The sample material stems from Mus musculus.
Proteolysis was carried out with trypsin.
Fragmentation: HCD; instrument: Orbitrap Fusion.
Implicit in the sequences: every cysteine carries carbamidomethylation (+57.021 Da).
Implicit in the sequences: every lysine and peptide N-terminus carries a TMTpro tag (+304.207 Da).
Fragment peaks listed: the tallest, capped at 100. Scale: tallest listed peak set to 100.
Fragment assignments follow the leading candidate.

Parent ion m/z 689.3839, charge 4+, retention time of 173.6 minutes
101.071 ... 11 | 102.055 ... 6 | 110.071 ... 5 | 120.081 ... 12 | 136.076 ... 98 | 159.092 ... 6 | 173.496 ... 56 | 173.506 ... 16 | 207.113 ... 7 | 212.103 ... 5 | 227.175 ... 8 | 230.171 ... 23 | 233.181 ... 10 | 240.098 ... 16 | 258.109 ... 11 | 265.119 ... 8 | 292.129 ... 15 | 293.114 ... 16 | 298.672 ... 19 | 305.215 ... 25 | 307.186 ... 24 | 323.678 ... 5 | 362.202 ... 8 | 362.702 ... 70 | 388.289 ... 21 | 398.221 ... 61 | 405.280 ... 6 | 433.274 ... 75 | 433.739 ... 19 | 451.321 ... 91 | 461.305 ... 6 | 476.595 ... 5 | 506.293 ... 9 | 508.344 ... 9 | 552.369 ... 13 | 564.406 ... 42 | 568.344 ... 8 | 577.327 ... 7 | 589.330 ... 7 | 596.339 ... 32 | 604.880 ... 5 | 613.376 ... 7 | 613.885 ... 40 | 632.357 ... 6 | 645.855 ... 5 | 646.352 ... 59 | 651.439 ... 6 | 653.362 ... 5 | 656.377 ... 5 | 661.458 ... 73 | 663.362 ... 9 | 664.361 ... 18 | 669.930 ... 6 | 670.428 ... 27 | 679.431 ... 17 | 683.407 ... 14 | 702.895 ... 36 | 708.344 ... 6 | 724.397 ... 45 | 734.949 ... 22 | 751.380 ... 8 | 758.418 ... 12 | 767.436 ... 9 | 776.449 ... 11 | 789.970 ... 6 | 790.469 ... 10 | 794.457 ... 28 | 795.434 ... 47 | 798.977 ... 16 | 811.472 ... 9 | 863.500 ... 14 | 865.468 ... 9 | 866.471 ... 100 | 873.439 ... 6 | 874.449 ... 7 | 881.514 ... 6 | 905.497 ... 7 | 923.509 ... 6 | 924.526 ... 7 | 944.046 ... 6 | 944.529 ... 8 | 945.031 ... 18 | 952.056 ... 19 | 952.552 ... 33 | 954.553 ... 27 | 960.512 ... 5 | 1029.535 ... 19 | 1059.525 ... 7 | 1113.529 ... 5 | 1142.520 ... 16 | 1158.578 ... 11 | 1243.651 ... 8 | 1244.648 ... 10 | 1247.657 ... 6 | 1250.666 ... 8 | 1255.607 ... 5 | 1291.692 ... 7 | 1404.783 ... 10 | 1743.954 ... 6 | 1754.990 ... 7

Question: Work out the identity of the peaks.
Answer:
451.321 y1
564.406 y2
679.431 y3
794.457 y4
613.885 y5^2
670.428 y6^2
734.949 y7^2
798.977 y8^2
863.500 y9^2
945.031 y10^2
433.274 b1
596.339 b2
724.397 b3
795.434 b4
866.471 b5
1029.535 b6
1158.578 b7
776.449 y4-H2O
604.880 y5-H2O^2
789.970 y8-H2O^2
790.469 y8-NH3^2
405.280 a1
568.344 a2
767.436 a4
240.098 int(EQ-H2O)
258.109 int(EQ)
265.119 int(YE-CO)
292.129 int(YQ)
293.114 int(YE)
663.362 int(KDD)
101.071 immonium Q
102.055 immonium E
136.076 immonium Y
305.215 tag ion

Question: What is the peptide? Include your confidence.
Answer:
#1 QYQAAYEQELKDDLK: 99%

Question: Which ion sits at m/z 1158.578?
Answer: What appears at m/z 1158.578 is b7, namely the first 7 residues (QYQAAYE), charge 1+.

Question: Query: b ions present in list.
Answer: b1, b2, b3, b4, b5, b6 and b7.